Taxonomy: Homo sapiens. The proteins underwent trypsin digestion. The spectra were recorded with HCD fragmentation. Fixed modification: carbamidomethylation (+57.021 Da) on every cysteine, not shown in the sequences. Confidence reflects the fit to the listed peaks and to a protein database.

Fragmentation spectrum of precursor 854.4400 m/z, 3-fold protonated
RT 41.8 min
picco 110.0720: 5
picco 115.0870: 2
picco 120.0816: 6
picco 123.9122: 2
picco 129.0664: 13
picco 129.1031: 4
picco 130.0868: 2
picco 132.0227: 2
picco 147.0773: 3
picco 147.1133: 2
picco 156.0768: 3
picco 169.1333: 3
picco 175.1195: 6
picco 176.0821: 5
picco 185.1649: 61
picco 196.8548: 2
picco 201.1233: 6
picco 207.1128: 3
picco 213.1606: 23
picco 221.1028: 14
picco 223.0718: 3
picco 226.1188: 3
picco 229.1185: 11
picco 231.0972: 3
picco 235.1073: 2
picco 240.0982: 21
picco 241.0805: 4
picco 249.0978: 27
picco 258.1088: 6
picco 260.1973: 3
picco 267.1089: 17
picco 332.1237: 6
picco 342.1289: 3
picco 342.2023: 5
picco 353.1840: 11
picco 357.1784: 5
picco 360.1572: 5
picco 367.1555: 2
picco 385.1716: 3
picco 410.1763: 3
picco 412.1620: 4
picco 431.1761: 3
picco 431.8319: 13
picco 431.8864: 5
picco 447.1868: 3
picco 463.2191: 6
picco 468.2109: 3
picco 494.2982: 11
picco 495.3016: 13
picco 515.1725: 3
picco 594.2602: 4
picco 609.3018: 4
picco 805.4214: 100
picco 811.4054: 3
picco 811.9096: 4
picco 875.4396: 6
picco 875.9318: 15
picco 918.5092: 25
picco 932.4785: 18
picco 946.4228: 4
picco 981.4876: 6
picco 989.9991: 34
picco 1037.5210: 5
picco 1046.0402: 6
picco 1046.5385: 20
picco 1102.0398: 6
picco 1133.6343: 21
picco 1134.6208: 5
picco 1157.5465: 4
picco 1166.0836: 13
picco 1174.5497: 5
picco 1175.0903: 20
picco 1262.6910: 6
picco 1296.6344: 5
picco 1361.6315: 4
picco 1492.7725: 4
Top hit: LVEQLDIEETEQ[Deamidated]SKLPQYLER - confident
Theoretical neutral mass: 2560.2908 Da | Explained intensity: 63% | Residues the ladder does not order: L1-V2, T10-E11, S13-K14, P16-E20
Peak labels:
- y1, 175.1195
- a2, 185.1649
- int. VE-CO, 201.1233
- b2, 213.1606
- int. PQ, 226.1188
- int. VE, 229.1185
- int. ET, 231.0972
- int. EQ-H2O, 240.0982
- int. EQ, 258.1088
- b3, 342.2023
- int. VEQ, 357.1784
- y6, 805.4214
- y13++, 811.4054
- y13++ M+1, 811.9096
- y14++, 875.9318
- y7, 918.5092
- y15++, 932.4785
- y16-NH3++, 981.4876
- y16++, 989.9991
- y17-H2O++, 1037.5210
- y17++, 1046.5385
- y18-NH3++, 1102.0398
- y9, 1133.6343
- y19-H2O++, 1166.0836
- y19++, 1175.0903
- y10, 1262.6910
- y12, 1492.7725